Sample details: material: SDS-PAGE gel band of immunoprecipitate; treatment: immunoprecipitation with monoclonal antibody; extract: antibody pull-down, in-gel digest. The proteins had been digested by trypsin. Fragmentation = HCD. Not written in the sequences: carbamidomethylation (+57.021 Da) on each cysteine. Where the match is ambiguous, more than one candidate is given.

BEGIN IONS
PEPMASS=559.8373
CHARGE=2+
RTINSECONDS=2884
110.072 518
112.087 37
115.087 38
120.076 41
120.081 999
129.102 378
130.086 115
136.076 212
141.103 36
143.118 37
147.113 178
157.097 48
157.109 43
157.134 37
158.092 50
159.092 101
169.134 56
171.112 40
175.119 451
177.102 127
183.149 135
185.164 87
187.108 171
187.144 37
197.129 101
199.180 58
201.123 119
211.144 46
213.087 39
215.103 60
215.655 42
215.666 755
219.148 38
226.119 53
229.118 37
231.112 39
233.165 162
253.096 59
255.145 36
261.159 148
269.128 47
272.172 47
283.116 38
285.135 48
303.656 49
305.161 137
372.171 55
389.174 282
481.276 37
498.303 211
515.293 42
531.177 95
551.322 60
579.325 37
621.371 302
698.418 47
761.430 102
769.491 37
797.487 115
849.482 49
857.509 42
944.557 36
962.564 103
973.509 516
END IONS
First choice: RLLDLSVFR (confidence 99%)
Monoisotopic mass: 1117.6608 Da
Error: -0.7 ppm
Backbone bonds with an ion: 6 of 8
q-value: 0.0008
Protein: Monocarboxylate transporter 4 (SLC16A3, O15427)
Protein positions: 216-224
Residues the ladder does not order: L3-D4, L5-S6
Fragment assignments: 112.087 -> imm(R-NH3), 120.081 -> imm(F), 157.109 -> y1-H2O, 158.092 -> y1-NH3, 175.119 -> y1, 305.161 -> y2-NH3, 481.276 -> b4-NH3, 498.303 -> b4, 551.322 -> precursor-NH3(2+), 621.371 -> y5, 698.418 -> b6, 769.491 -> a7, 797.487 -> b7, 849.482 -> y7, 944.557 -> b8, 962.564 -> y8